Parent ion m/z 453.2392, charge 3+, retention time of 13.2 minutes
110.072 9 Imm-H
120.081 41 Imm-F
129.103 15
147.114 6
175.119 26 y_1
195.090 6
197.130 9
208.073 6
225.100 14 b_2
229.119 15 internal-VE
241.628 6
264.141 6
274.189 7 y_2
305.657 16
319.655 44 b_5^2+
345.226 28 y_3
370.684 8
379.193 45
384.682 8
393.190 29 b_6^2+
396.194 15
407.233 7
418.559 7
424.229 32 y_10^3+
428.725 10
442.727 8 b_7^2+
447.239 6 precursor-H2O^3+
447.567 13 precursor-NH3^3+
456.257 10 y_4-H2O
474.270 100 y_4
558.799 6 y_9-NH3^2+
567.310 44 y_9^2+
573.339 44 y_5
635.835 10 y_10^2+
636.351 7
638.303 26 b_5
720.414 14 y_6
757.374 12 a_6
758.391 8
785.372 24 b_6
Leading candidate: SHREQFVEAVR (0.99)
Modifications: none
Mass error: +4.4 ppm
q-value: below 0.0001
Protein match: AlgX/AlgJ SGNH hydrolase-like domain-containing protein (C3Y92_10845, A0A4V0YQW2)
Location: 184-194
Observed mass: 1356.696 Da

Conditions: Recorded for this sample: material: cells; genotype: wild type; treatment: electron donor: methanol; dose: 20 mM; medium: sulfate basal medium with cobalt and vitamin B12; time: mid-exponential phase. Enzyme: trypsin. The instrument in this experiment was Orbitrap Exploris 480; ions were fragmented by HCD.